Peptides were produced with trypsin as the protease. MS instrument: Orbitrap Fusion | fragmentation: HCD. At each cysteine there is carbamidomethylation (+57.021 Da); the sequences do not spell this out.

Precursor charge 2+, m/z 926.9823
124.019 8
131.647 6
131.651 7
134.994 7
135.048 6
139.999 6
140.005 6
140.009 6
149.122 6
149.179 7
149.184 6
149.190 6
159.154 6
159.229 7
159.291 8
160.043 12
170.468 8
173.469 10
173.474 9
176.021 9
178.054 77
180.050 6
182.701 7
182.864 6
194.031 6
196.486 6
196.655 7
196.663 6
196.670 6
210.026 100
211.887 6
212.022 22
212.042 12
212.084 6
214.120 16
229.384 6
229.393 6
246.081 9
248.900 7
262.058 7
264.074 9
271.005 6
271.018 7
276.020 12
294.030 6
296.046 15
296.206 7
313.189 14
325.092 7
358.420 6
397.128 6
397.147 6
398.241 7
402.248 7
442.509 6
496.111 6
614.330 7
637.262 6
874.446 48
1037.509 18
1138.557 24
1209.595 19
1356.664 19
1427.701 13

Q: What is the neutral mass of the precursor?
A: By the relation M = (m/z − 1.00728) × 2, M is 1851.950 Da.

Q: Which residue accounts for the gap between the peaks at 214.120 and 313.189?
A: It works out to 99.069, which fits valine (V) (residue mass 99.068).

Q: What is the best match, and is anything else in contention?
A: VNVLAFATYPYPDNIR (prob. 0.99)

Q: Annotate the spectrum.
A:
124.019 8 unassigned
131.647 6 unassigned
131.651 7 unassigned
134.994 7 unassigned
135.048 6 unassigned
139.999 6 unassigned
140.005 6 unassigned
140.009 6 unassigned
149.122 6 unassigned
149.179 7 unassigned
149.184 6 unassigned
149.190 6 unassigned
159.154 6 unassigned
159.229 7 unassigned
159.291 8 unassigned
160.043 12 unassigned
170.468 8 unassigned
173.469 10 unassigned
173.474 9 unassigned
176.021 9 unassigned
178.054 77 unassigned
180.050 6 unassigned
182.701 7 unassigned
182.864 6 unassigned
194.031 6 unassigned
196.486 6 unassigned
196.655 7 unassigned
196.663 6 unassigned
196.670 6 unassigned
210.026 100 unassigned
211.887 6 unassigned
212.022 22 unassigned
212.042 12 unassigned
212.084 6 unassigned
214.120 16 b2
229.384 6 unassigned
229.393 6 unassigned
246.081 9 unassigned
248.900 7 unassigned
262.058 7 unassigned
264.074 9 unassigned
271.005 6 unassigned
271.018 7 unassigned
276.020 12 unassigned
294.030 6 unassigned
296.046 15 unassigned
296.206 7 unassigned
313.189 14 b3
325.092 7 unassigned
358.420 6 unassigned
397.128 6 unassigned
397.147 6 unassigned
398.241 7 internal-NVLA
402.248 7 y3
442.509 6 unassigned
496.111 6 unassigned
614.330 7 y5
637.262 6 unassigned
874.446 48 y7
1037.509 18 y8
1138.557 24 y9
1209.595 19 y10
1356.664 19 y11
1427.701 13 y12